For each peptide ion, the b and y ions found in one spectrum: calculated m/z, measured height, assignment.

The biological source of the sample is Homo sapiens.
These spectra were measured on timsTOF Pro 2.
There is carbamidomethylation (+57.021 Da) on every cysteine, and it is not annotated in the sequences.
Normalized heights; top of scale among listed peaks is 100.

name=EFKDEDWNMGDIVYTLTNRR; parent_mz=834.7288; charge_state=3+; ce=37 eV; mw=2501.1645
277.118 | 76 <b(2)>; 331.220 | 9 <y(2)>
380.725 | 88 <y(6)²⁺>; 405.213 | 10 <b(3)>
462.257 | 41 <y(7)²⁺>; 511.791 | 81 <y(8)²⁺>
520.240 | 100 <b(4)>; 546.311 | 50 <y(4)>
568.333 | 71 <y(9)²⁺>; 625.846 | 68 <y(10)²⁺>
649.283 | 44 <b(5)>; 654.357 | 28 <y(11)²⁺>
659.395 | 31 <y(5)>; 719.877 | 53 <y(12)²⁺>
760.442 | 21 <y(6)>; 764.310 | 30 <b(6)>
776.899 | 78 <y(13)²⁺>; 869.938 | 94 <y(14)²⁺>
927.452 | 26 <y(15)²⁺>; 950.389 | 23 <b(7)>
991.973 | 43 <y(16)²⁺>; 1049.487 | 84 <y(17)²⁺>
1064.432 | 57 <b(8)>; 1113.534 | 54 <y(18)²⁺>
1552.790 | 10 <y(13)>

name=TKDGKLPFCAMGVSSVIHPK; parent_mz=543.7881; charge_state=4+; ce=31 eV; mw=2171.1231
244.166 | 58 <y(2)>; 340.708 | 61 <y(6)²⁺>
345.177 | 78 <b(3)>; 381.224 | 77 <y(3)>
402.198 | 78 <b(4)>; 444.253 | 47 <b(8)²⁺>
494.309 | 59 <y(4)>; 524.268 | 92 <b(9)²⁺>
530.293 | 37 <b(5)>; 559.787 | 63 <b(10)²⁺>
593.377 | 54 <y(5)>; 643.377 | 100 <b(6)>
680.409 | 29 <y(6)>; 767.441 | 77 <y(7)>
1118.566 | 46 <b(10)>; 1285.639 | 28 <y(12)>

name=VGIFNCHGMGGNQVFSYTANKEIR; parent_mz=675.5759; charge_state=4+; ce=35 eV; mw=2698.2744
497.769 | 97 <y(8)²⁺>; 541.285 | 81 <y(9)²⁺>
545.341 | 21 <y(4)>; 614.820 | 17 <y(10)²⁺>
659.383 | 63 <y(5)>; 664.354 | 41 <y(11)²⁺>
730.421 | 83 <y(6)>; 785.405 | 94 <y(13)²⁺>
813.915 | 51 <y(14)²⁺>; 828.382 | 19 <b(7)>
831.468 | 100 <y(7)>; 994.532 | 17 <y(8)>
1016.444 | 83 <b(9)>; 1081.564 | 17 <y(9)>
1142.023 | 90 <y(20)²⁺>; 1228.632 | 16 <y(10)>
1244.530 | 76 <b(12)>; 1327.700 | 70 <y(11)>
1372.589 | 43 <b(13)>

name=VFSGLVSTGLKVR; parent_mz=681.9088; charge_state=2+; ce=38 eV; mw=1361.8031
402.282 | 36 <y(3)>; 504.282 | 53 <b(5)>
572.388 | 32 <y(5)>; 673.436 | 50 <y(6)>
760.468 | 43 <y(7)>; 859.536 | 92 <y(8)>
972.620 | 43 <y(9)>; 1029.641 | 11 <y(10)>
1116.674 | 100 <y(11)>; 1263.742 | 24 <y(12)>

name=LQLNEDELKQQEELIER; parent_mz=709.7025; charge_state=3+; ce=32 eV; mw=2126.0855
242.150 | 8 <b(2)>; 355.234 | 7 <b(3)>
530.330 | 24 <y(4)>; 586.817 | 100 <y(9)²⁺>
659.372 | 6 <y(5)>; 765.394 | 39 <y(12)²⁺>
788.415 | 35 <y(6)>; 829.915 | 8 <y(13)²⁺>
886.937 | 37 <y(14)²⁺>; 916.473 | 6 <y(7)>
943.479 | 75 <y(15)²⁺>; 1044.532 | 13 <y(8)>
1172.627 | 6 <y(9)>

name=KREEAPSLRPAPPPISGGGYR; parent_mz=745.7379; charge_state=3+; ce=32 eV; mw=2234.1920
338.182 | 36 <y(2)>; 452.225 | 100 <y(4)>
452.238 | 66 <y(9)²⁺>; 500.764 | 92 <y(10)²⁺>
509.247 | 48 <y(5)>; 596.279 | 12 <y(6)>
618.346 | 38 <b(11)²⁺>; 666.873 | 68 <b(12)²⁺>
709.363 | 10 <y(7)>; 715.399 | 53 <b(13)²⁺>
806.416 | 44 <y(8)>; 903.468 | 45 <y(9)>
1000.521 | 10 <y(10)>; 1054.056 | 73 <y(20)²⁺>

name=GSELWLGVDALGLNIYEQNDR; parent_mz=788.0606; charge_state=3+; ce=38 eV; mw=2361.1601
274.103 | 58 <b(3)>; 387.187 | 81 <b(4)>
404.189 | 24 <y(3)>; 412.680 | 24 <y(6)²⁺>
526.244 | 36 <y(8)²⁺>; 532.247 | 72 <y(4)>
573.267 | 41 <b(5)>; 611.297 | 8 <y(10)²⁺>
661.290 | 100 <y(5)>; 686.351 | 69 <b(6)>
743.372 | 33 <b(7)>; 824.353 | 89 <y(6)>
895.458 | 22 <y(16)²⁺>; 937.437 | 20 <y(7)>
957.468 | 27 <b(9)>; 1028.505 | 22 <b(10)>
1051.480 | 40 <y(8)>; 1109.561 | 9 <y(19)²⁺>
1141.589 | 21 <b(11)>; 1164.564 | 42 <y(9)>
1198.610 | 10 <b(12)>; 1221.586 | 53 <y(10)>
1334.670 | 39 <y(11)>; 1405.707 | 19 <y(12)>
1425.737 | 8 <b(14)>; 1520.734 | 27 <y(13)>
1676.824 | 45 <y(15)>

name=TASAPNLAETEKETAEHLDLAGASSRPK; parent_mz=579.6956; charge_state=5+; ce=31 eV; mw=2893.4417
244.166 | 96 <y(2)>; 428.214 | 100 <b(5)>
574.331 | 64 <y(5)>; 702.389 | 28 <y(7)>
1001.537 | 57 <y(10)>; 1085.511 | 77 <b(11)>
1114.621 | 81 <y(11)>

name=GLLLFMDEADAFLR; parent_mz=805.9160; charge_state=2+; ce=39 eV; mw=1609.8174
284.197 | 100 <b(3)>; 397.281 | 88 <b(4)>
506.309 | 96 <y(4)>; 692.373 | 20 <y(6)>
936.442 | 96 <y(8)>; 1067.483 | 91 <y(9)>
1214.551 | 25 <y(10)>; 1327.635 | 36 <y(11)>

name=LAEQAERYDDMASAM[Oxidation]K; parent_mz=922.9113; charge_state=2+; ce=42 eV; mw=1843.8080
452.217 | 58 <y(4)>; 654.295 | 21 <y(6)>
961.474 | 100 <b(8)>; 1076.501 | 46 <b(9)>
1191.528 | 21 <b(10)>